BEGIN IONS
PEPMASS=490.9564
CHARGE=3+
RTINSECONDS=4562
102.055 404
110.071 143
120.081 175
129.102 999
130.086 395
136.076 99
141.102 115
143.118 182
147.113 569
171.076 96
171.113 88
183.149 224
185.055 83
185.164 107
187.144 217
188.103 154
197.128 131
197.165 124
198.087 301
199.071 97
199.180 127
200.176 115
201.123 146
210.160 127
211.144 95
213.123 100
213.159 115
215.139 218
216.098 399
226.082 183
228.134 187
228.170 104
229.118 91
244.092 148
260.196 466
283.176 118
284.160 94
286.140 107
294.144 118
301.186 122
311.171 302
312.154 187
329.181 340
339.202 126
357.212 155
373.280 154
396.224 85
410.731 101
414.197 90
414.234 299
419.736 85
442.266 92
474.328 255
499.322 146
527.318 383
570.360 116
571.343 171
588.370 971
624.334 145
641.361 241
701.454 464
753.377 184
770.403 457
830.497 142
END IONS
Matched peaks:
ion	m/z
y1	147.113
y2	260.196
y3	373.280
y3++	187.144
y4	474.328
y5	588.370
y6	701.454
y7	830.497
b2	228.170
b3	357.212
b4	414.234
b5	527.318
b6	641.361
b7	770.403
y1-H2O	129.102
y1-NH3	130.086
y5-H2O	570.360
y5-NH3	571.343
b2-H2O	210.160
b2-NH3	211.144
b3-H2O	339.202
b4-H2O	396.224
b6-NH3	624.334
b7-NH3	753.377
a2	200.176
a5	499.322
internal-GL-CO	143.118
internal-GL	171.113
internal-NT-CO	188.103
internal-TL-H2O	197.128
internal-NT-H2O	198.087
internal-VE-CO	201.123
internal-TL	215.139
internal-NT	216.098
internal-NE-H2O	226.082
internal-LN	228.134
internal-VE	229.118
internal-NE	244.092
internal-VEG	286.140
internal-LNT-H2O	311.171
internal-LNT	329.181
internal-EGLN	414.197
internal-LNTL	442.266
imm E	102.055
Proposed peptides:
- KVEGLNELNTLLK [99%]
Molecular formula: C65H115N17O21 | Monoisotopic mass: 1469.8453 Da | Backbone bonds with an ion: 11 of 12

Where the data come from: The sample was prepared from Brugia malayi. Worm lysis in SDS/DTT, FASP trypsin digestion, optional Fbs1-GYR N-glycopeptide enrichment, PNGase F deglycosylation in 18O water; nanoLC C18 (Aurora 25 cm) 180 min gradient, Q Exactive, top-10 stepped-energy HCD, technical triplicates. Recorded for this sample: material: microfilariae; time: microfilariae; treatment: PNGase F deglycosylation in 18O water; extract: total tryptic peptides (no enrichment). The sample was digested using trypsin. Instrument: Q Exactive (fragmentation by HCD).